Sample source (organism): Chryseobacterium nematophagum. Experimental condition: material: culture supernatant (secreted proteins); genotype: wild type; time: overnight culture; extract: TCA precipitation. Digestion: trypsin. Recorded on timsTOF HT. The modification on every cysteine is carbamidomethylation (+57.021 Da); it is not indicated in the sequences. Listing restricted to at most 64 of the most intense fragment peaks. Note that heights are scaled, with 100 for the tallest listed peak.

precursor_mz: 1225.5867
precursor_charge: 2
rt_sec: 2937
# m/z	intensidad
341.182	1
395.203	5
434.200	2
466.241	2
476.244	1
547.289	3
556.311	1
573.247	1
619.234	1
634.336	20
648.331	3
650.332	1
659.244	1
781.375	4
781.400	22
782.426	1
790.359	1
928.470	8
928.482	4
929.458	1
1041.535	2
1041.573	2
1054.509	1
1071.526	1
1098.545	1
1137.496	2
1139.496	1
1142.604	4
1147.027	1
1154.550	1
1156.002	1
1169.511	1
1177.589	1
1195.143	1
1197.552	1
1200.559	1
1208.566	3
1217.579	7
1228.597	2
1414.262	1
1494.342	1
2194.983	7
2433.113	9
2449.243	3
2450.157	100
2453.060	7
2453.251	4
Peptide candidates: {"AALQYTCTNNGNTLFFPAAGYR": 0.99}
Calculated monoisotopic mass: 2449.1485 Da
Precursor mass error: +4.2 ppm
Cleavages seen: 12 of 21
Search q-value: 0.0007
Taxon: Chryseobacterium nematophagum
Specificity: one end was not made by the enzyme
Order not fixed by the main ion series: Q4-Y5, C7-N10, G11-N12, P17-A18, G20-R22
Identified fragments: y3 (395.203); y4 (466.241); y6 (634.336); y7 (781.400); y8 (928.470); y9 (1041.535); y10 (1142.604); y19 (2194.983); y20++ (1154.550); b5 (547.289); b6 (648.331); b10 (1137.496); b7-H2O (790.359); precursor (2450.157)